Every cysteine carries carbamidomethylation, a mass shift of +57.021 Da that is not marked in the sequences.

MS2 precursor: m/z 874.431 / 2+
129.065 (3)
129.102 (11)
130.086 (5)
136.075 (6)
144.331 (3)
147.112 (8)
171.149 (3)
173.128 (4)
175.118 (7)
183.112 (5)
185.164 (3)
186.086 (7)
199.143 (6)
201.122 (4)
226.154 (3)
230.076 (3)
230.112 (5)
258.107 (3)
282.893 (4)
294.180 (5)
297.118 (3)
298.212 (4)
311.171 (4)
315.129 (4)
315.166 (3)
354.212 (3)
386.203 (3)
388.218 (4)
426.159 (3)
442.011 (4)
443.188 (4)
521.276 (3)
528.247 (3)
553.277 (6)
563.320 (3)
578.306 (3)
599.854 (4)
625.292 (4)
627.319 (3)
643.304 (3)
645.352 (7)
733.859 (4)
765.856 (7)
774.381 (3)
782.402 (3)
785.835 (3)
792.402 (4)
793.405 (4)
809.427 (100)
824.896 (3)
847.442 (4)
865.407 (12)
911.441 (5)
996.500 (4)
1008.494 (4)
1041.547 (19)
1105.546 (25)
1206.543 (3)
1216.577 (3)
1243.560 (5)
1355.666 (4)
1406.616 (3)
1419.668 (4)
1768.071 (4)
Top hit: VTQGQEPPHFVSM(ox)FK
Match confidence: confident, 99%
Modified residues: oxidation on M13; Monoisotopic mass: 1746.8399 Da; Intensity explained: 41%; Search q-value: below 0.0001; Protein match: Scinderin like a (scinla, A0A671V506); Organism: Sparus aurata; Precursor neutral mass: 1746.847 Da
Annotation: y9 at 1105.546; y9-CH4SO at 1041.547; y1-H2O at 129.102; y1 at 147.112; y13-NH3^2+ at 765.856; y9^2+ at 553.277; y1-NH3 at 130.086; y2 at 294.180; y7 at 911.441; b2-H2O at 183.112; y12 at 1419.668; internal QGQE at 443.188; b2 at 201.122; y8 at 1008.494; y12-CH4SO at 1355.666; internal GQE at 315.129; b3-H2O at 311.171; y7-CH4SO at 847.442; b6-H2O at 625.292; a2 at 173.128; internal GQE-H2O at 297.118; y6 at 774.381; b6 at 643.304; y5 at 627.319; internal PPHFV at 578.306; y14^2+ at 824.896; y5-CH4SO at 563.320; y9-CH4SO^2+ at 521.276; y4 at 528.247; y10-H2O at 1216.577; b4 at 386.203

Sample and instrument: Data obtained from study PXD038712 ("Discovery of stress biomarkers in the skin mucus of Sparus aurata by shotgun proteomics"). Sampled organism(s): Sparus aurata. Conditions of this sample: material: skin mucus; treatment: hypoxia. Digestion protease: trypsin. Mass spectrometer: Q Exactive.